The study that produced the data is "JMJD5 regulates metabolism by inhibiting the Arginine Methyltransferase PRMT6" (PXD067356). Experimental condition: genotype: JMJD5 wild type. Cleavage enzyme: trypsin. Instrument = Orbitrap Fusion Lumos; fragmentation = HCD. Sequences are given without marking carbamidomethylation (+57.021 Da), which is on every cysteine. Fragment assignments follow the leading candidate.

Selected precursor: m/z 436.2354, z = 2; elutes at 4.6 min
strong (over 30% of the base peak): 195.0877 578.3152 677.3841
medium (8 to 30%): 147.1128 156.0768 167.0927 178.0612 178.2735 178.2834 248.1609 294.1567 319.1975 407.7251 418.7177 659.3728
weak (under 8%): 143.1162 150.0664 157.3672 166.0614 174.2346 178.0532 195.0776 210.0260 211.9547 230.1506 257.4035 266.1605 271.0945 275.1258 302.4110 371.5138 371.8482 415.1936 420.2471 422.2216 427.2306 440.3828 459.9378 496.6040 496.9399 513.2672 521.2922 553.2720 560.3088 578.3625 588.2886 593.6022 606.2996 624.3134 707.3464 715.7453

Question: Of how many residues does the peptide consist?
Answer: 9 residues in total.

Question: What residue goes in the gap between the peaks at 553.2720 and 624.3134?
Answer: The gap comes to 71.0414. The residue that fits is alanine (A), residue mass 71.0371.

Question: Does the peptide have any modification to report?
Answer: No, none to report.

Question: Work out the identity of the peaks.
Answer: 147.1128 (y1+), 167.0927 (a2+), 195.0877 (b2+), 230.1506 (y2-H2O+), 248.1609 (y2+), 266.1605 (a3+), 294.1567 (b3+), 319.1975 (y3+), 407.7251 (y8++), 420.2471 (y4+), 427.2306 (precursor-H2O++), 521.2922 (y5+), 553.2720 (b6+), 560.3088 (y6-H2O+), 578.3152 (y6+), 606.2996 (b7-H2O+), 624.3134 (b7+), 659.3728 (y7-H2O+), 677.3841 (y7+), 707.3464 (b8-H2O+)

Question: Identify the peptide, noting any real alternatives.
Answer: GHVGTTATK
Conf.: 0.99
Alternative assignments: n/a

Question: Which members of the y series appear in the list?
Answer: y1, y2, y3, y4, y5, y6, y7 and y8.

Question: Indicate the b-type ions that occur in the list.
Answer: b2, b3, b6 and b7.